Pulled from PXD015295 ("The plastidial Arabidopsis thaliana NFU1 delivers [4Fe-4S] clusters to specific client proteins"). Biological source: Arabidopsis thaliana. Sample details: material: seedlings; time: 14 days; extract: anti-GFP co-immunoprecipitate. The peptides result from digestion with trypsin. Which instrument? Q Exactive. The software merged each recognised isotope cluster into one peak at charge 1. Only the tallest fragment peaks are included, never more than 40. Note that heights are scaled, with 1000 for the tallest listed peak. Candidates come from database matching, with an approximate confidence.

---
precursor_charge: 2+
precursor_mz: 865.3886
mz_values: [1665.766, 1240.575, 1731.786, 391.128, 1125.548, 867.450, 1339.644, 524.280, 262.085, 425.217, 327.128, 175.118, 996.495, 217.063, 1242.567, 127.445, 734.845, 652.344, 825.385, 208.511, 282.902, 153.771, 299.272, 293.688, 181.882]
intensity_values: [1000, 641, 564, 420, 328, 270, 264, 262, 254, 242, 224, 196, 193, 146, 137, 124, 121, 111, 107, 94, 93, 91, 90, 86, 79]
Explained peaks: 175.118 is y1 +R, 425.217 is y3 +SY, 524.280 is y4 +V, 652.344 is y5 +Q, 996.495 is y8 +ESK, 1125.548 is y9 +E, 1240.575 is y10 +D, 1339.644 is y11 +V, 734.845 is y12^2 +E, 262.085 is b2 +M(ox)N, 391.128 is b3 +E, 327.128 is b3-CH4SO
Proposed sequence: M(ox)NEVDEESKQVSYR
Confidence in the match: confident, 99%
Elemental formula: C70H112N20O29S
Error: +0.1 ppm
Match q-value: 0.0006
Measured neutral mass: 1728.763 Da